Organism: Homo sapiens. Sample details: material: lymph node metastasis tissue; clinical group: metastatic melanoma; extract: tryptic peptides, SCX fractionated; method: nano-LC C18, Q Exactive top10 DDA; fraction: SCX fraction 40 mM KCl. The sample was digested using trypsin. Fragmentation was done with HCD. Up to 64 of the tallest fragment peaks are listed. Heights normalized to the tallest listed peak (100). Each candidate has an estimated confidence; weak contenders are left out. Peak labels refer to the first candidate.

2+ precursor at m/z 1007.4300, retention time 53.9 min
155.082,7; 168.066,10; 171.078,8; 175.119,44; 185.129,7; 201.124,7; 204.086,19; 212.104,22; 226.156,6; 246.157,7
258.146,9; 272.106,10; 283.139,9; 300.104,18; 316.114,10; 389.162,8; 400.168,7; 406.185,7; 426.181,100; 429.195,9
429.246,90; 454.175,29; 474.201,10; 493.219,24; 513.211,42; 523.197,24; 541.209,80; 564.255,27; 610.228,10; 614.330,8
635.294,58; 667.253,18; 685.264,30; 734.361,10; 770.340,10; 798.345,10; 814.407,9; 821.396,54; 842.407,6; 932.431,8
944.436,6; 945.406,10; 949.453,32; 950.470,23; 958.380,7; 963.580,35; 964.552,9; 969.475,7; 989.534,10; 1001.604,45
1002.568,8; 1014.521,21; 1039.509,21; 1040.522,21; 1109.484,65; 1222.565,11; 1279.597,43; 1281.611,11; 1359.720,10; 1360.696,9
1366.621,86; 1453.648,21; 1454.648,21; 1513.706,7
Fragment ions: 175.12 is y1, 246.16 is y2, 406.19 is y3, 493.22 is y4, 564.26 is y5, 635.29 is y6, 734.36 is y7, 821.40 is y8, 949.45 is y9, 1109.48 is y10, 1222.57 is y11, 1279.60 is y12, 1366.62 is y13, 1453.65 is y14, 389.16 is y3-NH3, 932.43 is y9-NH3, 258.15 is int. SGL, 1454.65 is y14 iso1
First choice: (ac)-C(cam)GVMASSGLC(cam)QSVAASC(cam)AR
Certainty: near certain, 99%
Calculated monoisotopic mass: 2012.8536 Da; Precursor error: -4.1 ppm; Taxon: Homo sapiens; Observed mass: 2012.845 Da